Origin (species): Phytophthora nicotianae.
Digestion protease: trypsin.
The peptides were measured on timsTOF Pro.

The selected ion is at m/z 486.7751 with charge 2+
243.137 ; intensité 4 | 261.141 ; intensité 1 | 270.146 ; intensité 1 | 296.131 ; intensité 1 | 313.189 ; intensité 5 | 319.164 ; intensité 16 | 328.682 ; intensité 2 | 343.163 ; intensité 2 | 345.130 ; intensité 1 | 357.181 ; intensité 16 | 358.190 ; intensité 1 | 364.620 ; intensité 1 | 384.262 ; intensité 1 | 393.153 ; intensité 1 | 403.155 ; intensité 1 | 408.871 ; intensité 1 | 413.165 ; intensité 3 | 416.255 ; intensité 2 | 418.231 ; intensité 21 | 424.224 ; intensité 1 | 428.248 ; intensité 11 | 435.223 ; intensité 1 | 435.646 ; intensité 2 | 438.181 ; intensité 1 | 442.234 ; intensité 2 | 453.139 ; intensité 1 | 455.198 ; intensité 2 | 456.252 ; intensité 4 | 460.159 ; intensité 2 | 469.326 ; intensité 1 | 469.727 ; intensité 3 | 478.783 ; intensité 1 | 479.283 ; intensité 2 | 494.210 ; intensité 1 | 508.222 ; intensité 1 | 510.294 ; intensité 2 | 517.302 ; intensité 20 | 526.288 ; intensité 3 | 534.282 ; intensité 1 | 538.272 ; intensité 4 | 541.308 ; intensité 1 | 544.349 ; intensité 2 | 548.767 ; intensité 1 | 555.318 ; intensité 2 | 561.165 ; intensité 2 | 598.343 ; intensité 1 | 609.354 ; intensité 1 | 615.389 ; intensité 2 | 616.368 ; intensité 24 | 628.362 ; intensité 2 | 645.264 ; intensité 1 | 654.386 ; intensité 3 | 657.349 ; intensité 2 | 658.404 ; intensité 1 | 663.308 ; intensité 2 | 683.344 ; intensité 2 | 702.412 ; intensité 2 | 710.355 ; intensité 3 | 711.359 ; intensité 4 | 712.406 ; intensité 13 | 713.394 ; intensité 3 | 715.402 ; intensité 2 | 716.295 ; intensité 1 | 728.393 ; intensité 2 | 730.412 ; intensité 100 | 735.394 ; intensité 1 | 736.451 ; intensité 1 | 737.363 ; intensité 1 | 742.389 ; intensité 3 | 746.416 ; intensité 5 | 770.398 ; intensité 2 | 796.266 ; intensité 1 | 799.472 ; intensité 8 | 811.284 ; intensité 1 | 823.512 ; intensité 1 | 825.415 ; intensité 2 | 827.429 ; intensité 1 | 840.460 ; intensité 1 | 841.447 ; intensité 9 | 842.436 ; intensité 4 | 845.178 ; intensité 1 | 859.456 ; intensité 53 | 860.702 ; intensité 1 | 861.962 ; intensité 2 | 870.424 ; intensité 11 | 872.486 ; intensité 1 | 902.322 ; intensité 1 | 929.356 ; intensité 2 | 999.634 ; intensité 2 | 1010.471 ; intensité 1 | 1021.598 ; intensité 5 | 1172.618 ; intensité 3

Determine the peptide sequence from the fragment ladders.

The precursor ion (m/z 486.7751, charge 2+) has a neutral mass of 971.536 Da.

From the C-terminus, the y series, with water plus one proton (19.018) as its origin:
y? 319.164: +300.146 = an open gap
y? 418.231: +99.067 = V
y? 517.302: +99.071 = V
y? 616.368: +99.066 = V
y? 730.412: +114.044 = N
y? 859.456: +129.044 = E
MH+ exceeds the last y ion by 113.09, corresponding to L/I

b series from the N-terminal end, starting value H+ (1.007):
b2 243.137: +242.130 = a gap that could be E + L/I, or K + N
b3 357.181: +114.044 = N
b4 456.252: +99.071 = V
b5 555.318: +99.066 = V
b6 654.386: +99.068 = V
The gap from the last b ion to the whole peptide (MH+, less water) is 300.15, which corresponds to an open gap

Together the steps give LENVVV[300.146 Da], with each open stretch written as its mass. L is written for L/I.

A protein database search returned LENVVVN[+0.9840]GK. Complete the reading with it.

300.146 Da is N[+0.9840]GK, whose residues add up to 300.143.
The whole peptide comes to 971.529 Da, against 971.536 measured.

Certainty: 0.95
Peak annotations: 243.137 = b2 | 313.189 = int NVV | 319.164 = y3 | 343.163 = int ENV | 357.181 = b3 | 418.231 = y4 | 442.234 = int ENVV | 456.252 = b4 | 517.302 = y5 | 555.318 = b5 | 616.368 = y6 | 654.386 = b6 | 713.394 = y7-NH3 | 730.412 = y7 | 841.447 = y8-H2O | 842.436 = y8-NH3 | 859.456 = y8